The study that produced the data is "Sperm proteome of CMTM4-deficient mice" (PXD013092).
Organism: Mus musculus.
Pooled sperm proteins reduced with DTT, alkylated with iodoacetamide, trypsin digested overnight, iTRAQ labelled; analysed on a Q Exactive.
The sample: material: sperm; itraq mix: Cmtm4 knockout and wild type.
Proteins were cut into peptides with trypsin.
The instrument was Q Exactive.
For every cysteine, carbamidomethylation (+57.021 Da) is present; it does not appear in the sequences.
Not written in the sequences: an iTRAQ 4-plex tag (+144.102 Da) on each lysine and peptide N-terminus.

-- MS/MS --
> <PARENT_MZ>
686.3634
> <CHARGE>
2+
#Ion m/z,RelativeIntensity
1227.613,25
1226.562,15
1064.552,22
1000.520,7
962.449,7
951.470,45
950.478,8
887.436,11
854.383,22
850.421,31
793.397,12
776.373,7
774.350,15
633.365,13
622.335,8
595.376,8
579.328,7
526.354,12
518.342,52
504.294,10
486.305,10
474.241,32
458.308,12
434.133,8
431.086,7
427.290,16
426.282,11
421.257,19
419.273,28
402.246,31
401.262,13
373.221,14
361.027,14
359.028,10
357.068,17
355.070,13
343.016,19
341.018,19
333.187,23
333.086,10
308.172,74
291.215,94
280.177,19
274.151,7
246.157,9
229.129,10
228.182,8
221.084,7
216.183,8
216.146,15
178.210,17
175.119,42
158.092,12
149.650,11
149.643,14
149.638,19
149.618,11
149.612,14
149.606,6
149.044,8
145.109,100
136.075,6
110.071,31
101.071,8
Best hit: YITGCDVQK
Certainty: 99%
Intensity explained: 52%; Protein match: Gene model 597, (NCBI) (Spata31e5, B9EKN1); Residues: 260-268; Species: Mus musculus; Order taken from the database: none
Fragment matches: 145.109 (intact tag), 291.215 (y1), 308.172 (b1), 518.342 (y3), 951.470 (y7), 850.421 (y6), 402.246 (y2-NH3), 419.273 (y2), 854.383 (b6), 1064.552 (y8), 421.257 (b2), 280.177 (a1), 633.365 (y4), 401.262 (y2-H2O), 793.397 (y5), 504.294 (b3-H2O), 333.086 (GCD internal), 101.071 (Q immonium), 434.133 (TGCD internal), 776.373 (y5-NH3), 579.328 (b4), 136.075 (Y immonium)